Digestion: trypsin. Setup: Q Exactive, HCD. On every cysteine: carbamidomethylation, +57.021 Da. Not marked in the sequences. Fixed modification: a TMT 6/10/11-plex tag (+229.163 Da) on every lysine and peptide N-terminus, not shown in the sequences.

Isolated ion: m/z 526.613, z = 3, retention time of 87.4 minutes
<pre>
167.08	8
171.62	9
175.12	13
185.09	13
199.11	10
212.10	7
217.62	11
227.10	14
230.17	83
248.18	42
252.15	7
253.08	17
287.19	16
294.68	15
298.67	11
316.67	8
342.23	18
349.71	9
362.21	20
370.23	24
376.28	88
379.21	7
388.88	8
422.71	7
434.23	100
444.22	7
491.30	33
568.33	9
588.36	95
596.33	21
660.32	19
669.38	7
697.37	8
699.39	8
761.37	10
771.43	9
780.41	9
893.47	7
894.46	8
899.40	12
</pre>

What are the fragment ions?
376.28 -> y1; 491.30 -> y2; 588.36 -> y3; 294.68 -> y3++; 287.19 -> b1; 434.23 -> b2; 660.32 -> b4; 761.37 -> b5; 699.39 -> y4-NH3; 349.71 -> y4-H2O++; 370.23 -> b2-CH4SO; 596.33 -> b4-CH4SO; 697.37 -> b5-CH4SO; 199.11 -> int. PE-CO; 227.10 -> int. PE; 230.17 -> intact tag

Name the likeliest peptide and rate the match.
1. GM[Oxidation]PETTQPDK	confident

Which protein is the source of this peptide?
BAG family molecular chaperone regulator 3 (BAG3, O95817), residues 140 to 149.

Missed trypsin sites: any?
It has none.

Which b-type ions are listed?
b1, b2, b4 and b5.

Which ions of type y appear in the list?
y1, y2 and y3.